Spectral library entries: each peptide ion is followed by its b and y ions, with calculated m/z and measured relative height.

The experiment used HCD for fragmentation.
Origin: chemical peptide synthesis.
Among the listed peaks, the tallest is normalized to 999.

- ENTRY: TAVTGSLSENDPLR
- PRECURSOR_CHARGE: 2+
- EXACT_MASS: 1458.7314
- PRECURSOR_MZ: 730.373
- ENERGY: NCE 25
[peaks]
173.092   803 [b2],
175.119   78 [y1],
272.160   574 [b3],
288.203   13 [y2],
373.208   368 [b4],
385.256   453 [y3],
430.230   98 [b5],
472.246   22 [y8^2],
500.283   102 [y4],
515.762   31 [y9^2],
517.262   113 [b6],
544.273   44 [y10^2],
594.796   490 [y11^2],
614.326   183 [y5],
630.346   126 [b7],
644.331   608 [y12^2],
679.849   29 [y13^2],
717.378   40 [b8],
743.368   276 [y6],
830.400   999 [y7],
846.420   41 [b9],
943.484   340 [y8],
960.463   38 [b10],
1030.516   321 [y9],
1075.490   57 [b11],
1087.538   781 [y10],
1172.543   12 [b12],
1188.585   894 [y11],
1285.627   12 [b13],
1287.654   106 [y12]

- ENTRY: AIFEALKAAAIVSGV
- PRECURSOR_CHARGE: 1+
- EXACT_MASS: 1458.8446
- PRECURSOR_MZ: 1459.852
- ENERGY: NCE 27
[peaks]
332.197   73 [b3],
461.239   209 [b4],
532.277   767 [b5],
645.361   699 [b6],
773.456   123 [b7],
815.499   225 [y9],
844.493   827 [b8],
915.530   897 [b9],
986.567   708 [b10],
1099.651   999 [b11],
1198.719   805 [b12],
1285.751   309 [b13],
1342.773   166 [b14]

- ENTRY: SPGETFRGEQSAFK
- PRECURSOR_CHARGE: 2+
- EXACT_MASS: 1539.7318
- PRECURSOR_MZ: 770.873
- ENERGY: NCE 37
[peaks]
147.113   922 [y1],
185.092   343 [b2],
242.114   248 [b3],
294.181   999 [y2],
365.218   206 [y3],
371.156   155 [b4],
452.250   176 [y4],
472.204   64 [b5],
481.222   32 [b9^2],
545.252   275 [b10^2],
585.799   81 [y10^2],
588.768   179 [b11^2],
619.272   21 [b6],
624.286   69 [b12^2],
678.831   21 [y12^2],
727.357   200 [y13^2],
766.373   114 [y7],
775.373   100 [b7],
832.395   56 [b8],
922.474   53 [y8],
961.437   303 [b9],
1069.542   97 [y9],
1089.496   163 [b10],
1170.590   187 [y10],
1176.528   204 [b11],
1247.565   459 [b12],
1299.633   28 [y11],
1356.654   169 [y12],
1394.634   119 [b13]

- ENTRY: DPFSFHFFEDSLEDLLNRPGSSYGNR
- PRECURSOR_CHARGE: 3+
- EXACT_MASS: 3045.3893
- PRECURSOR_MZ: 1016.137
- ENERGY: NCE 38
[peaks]
175.119   672 [y1],
213.087   408 [b2],
346.183   108 [y3],
360.155   202 [b3],
447.187   132 [b4],
509.247   122 [y4],
596.279   80 [y5],
667.352   999 [y12^2],
724.866   271 [y13^2],
731.315   131 [b6],
740.332   135 [y7],
837.385   688 [y8],
845.929   123 [y15^2],
889.445   532 [y16^2],
946.958   132 [y17^2],
1011.480   209 [y18^2],
1085.014   384 [y19^2],
1158.548   386 [y20^2],
1227.078   125 [y21^2],
1300.612   88 [y22^2],
1436.646   73 [b25^2]

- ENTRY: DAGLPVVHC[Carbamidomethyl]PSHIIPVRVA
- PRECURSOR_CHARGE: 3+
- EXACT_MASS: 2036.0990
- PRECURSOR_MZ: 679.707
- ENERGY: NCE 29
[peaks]
187.071   119 [b2],
189.123   35 [y2],
244.093   630 [b3],
345.224   8 [y3],
357.177   103 [b4],
452.790   25 [y8^2],
454.230   8 [b5],
541.346   228 [y5],
544.832   11 [y10^2],
553.298   58 [b6],
624.848   50 [y11^2],
635.803   37 [b12^2],
652.366   12 [b7],
654.430   114 [y6],
692.346   32 [b13^2],
693.377   163 [y12^2],
742.911   139 [y13^2],
748.888   15 [b14^2],
767.514   55 [y7],
789.425   11 [b8],
792.446   56 [y14^2],
840.972   999 [y15^2],
897.514   18 [y16^2],
1088.657   96 [y10],
1133.541   9 [b11],
1248.688   23 [y11],
1385.747   10 [y12]